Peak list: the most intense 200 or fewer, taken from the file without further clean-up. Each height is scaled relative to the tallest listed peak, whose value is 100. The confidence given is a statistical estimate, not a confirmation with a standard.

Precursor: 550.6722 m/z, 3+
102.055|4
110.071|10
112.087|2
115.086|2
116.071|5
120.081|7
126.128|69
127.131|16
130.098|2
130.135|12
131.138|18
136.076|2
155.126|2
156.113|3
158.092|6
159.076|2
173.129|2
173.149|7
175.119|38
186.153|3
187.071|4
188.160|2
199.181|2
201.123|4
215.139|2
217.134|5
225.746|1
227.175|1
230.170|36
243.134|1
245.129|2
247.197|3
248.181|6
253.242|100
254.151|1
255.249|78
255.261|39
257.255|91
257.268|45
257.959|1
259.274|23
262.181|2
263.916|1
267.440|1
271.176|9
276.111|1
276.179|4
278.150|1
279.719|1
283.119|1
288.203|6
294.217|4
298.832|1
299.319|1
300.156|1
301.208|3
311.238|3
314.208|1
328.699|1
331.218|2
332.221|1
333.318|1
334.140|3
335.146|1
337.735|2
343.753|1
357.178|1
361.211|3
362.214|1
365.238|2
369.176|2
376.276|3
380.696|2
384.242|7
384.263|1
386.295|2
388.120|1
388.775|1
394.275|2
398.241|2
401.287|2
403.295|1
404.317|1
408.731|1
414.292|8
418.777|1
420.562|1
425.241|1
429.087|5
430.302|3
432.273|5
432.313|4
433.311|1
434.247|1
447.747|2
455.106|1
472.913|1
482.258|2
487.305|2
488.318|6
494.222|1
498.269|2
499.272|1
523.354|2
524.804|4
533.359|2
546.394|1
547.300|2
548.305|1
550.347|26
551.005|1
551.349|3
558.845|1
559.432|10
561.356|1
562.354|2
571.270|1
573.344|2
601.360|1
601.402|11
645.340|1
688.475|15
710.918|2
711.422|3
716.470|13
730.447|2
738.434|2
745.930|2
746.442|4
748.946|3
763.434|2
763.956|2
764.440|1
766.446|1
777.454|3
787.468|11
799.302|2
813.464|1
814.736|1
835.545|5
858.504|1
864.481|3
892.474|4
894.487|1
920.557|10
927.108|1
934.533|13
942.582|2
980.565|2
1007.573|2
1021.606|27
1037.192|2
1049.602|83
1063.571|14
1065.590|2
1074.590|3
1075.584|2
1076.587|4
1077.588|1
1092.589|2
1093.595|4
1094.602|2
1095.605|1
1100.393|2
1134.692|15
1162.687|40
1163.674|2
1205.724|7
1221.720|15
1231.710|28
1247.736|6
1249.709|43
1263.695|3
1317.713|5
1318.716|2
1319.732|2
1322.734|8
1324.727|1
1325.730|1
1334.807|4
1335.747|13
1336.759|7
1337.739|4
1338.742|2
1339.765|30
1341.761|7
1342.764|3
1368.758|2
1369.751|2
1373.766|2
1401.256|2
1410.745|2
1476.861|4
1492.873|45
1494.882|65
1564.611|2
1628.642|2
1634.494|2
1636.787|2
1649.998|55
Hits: {"(tmt)-K(tmt)EFGELSIIR": "firm"}
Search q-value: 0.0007
Source protein: glutathione transferase (A0A3Q2FE54)
Organism: Cyprinodon variegatus
Residues whose order the peaks leave open: none
Matched peaks:
102.055,imm. E
112.087,imm. R-NH3
120.081,imm. F
126.128,tag reporter
127.131,tag reporter
130.135,tag reporter
131.138,tag reporter
158.092,y1-NH3
175.119,y1
230.170,whole tag
271.176,y2-NH3
288.203,y2
294.217,b1++
300.156,int GEL
301.208,y5++
314.208,int LSI
334.140,int EFG
335.146,int EFG isotope
384.263,y3-NH3
401.287,y3
432.273,b3++
488.318,y4
559.432,a1
601.402,y5
688.475,a2
716.470,b2
730.447,y6
787.468,y7
835.545,a3
920.557,b4
934.533,y8
1021.606,a5
1049.602,b5
1063.571,y9
1134.692,a6
1162.687,b6
1221.720,a7
1231.710,b7-H2O
1249.709,b7
1649.998,prec

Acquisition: The sample was sourced from Cyprinodon variegatus. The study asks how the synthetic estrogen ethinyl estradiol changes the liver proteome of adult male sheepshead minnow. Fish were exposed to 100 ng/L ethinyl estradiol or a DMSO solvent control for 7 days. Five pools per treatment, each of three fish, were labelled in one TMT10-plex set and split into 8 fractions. Recorded for this sample: run type: fraction series; material: liver; sex: male; TMT mix: 5 ethinyl estradiol 100 ng/L pools and 5 solvent control (DMSO) pools; time: 7 days exposure. Digestion was done with trypsin. For these measurements the instrument was LTQ Orbitrap Elite.